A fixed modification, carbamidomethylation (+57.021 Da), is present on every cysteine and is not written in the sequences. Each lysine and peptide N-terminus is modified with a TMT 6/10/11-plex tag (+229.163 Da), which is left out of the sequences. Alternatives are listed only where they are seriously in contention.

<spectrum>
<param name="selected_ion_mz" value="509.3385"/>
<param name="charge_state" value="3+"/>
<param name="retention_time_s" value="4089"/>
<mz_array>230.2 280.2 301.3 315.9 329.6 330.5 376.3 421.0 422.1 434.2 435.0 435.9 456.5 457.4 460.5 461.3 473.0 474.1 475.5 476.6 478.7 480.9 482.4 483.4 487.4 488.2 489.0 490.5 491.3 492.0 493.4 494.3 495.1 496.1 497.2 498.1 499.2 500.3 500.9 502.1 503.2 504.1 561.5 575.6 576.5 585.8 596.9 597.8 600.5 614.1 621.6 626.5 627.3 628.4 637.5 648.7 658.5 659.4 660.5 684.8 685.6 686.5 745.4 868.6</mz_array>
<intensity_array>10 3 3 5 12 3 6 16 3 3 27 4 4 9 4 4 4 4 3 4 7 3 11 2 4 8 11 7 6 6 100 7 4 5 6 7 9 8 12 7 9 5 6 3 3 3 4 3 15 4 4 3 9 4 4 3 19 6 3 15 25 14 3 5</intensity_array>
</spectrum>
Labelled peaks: y1 +K 376.3, b1 +A 301.3, y4^2 or b2^2 329.6, y6^2 or b4^2 435.0, b2 or y4 658.5
Best match: AKPIPGQK
Confidence in the match: 90%
Modified residues: only the fixed ones | Calculated monoisotopic mass: 1524.9960 Da | Precursor mass error: -1.5 ppm | Backbone bonds with an ion: 2 of 7 | From protein: Junction-mediating and -regulatory protein (JMY, Q8N9B5) | Location: 146-153 | Organism: Homo sapiens | Neutral mass: 1524.994 Da

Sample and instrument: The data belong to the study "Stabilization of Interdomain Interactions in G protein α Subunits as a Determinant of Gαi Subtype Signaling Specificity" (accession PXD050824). The sample was taken from Homo sapiens. The proteins had been digested by trypsin. Instrument: Orbitrap Fusion (fragmentation by CID). Fragment m/z values are accurate only to about 0.5.